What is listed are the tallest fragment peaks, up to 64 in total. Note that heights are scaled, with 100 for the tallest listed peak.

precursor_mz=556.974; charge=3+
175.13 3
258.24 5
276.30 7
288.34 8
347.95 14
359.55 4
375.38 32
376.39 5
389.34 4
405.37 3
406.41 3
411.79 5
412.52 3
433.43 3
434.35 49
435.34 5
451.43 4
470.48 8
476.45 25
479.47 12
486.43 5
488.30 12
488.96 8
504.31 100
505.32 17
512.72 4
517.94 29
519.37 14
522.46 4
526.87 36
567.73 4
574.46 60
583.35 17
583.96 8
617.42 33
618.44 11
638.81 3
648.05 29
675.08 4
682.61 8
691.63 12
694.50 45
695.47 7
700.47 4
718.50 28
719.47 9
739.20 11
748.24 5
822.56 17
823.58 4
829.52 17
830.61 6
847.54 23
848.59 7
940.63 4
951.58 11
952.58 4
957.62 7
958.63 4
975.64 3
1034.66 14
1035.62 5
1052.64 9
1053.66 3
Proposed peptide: (+304.21)-ELFQETLESLR (prob. 0.99)
Mods: an iTRAQ 8-plex tag on the N-terminus
Elemental formula: C67[13C]7H121N18[15N]O24
Monoisotopic mass: 1667.9037 Da
Share of listed intensity explained: 88%
Backbone bonds with an ion: 9 of 10
Protein: Myosin heavy chain 14 (Myh14, A0A8I6A9A3)
Location: 347-357
Peak assignments: {"y1": 175.13, "y2": 288.34, "y3": 375.38, "y4": 504.31, "y5": 617.42, "y6": 718.50, "y7": 847.54, "y8": 975.64, "y8++": 488.30, "b1": 434.35, "b3": 694.50, "b3++": 347.95, "b4": 822.56, "b5": 951.58, "b5++": 476.45, "b6": 1052.64, "b6++": 526.87, "b7++": 583.35, "b8++": 648.05, "b9++": 691.63, "y4-H2O": 486.43, "y6-H2O": 700.47, "y7-H2O": 829.52, "y8-H2O": 957.62, "y8-H2O++": 479.47, "b6-H2O": 1034.66, "b6-H2O++": 517.94, "b7-H2O++": 574.46, "b9-H2O++": 682.61, "b10-H2O++": 739.20, "a1": 406.41, "a2": 519.37, "y3 M+1": 376.39, "b1 M+1": 435.34, "y4 M+1": 505.32, "b3 M+1": 695.47, "y6 M+1": 719.47, "b4 M+1": 823.58, "y7-H2O M+1": 830.61, "y7 M+1": 848.59, "b5 M+1": 952.58, "y8-H2O M+1": 958.63, "b6 M+1": 1053.66}

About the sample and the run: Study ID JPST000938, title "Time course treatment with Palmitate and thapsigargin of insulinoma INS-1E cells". Material from Rattus rattus was analysed. Conditions of this sample: material: INS-1E insulinoma cells; strain: INS-1E. Digestion enzyme: trypsin. Spectra were acquired by CID fragmentation; the instrument was LTQ Orbitrap Velos. Fragment masses are of low resolution, good to about 0.5 m/z.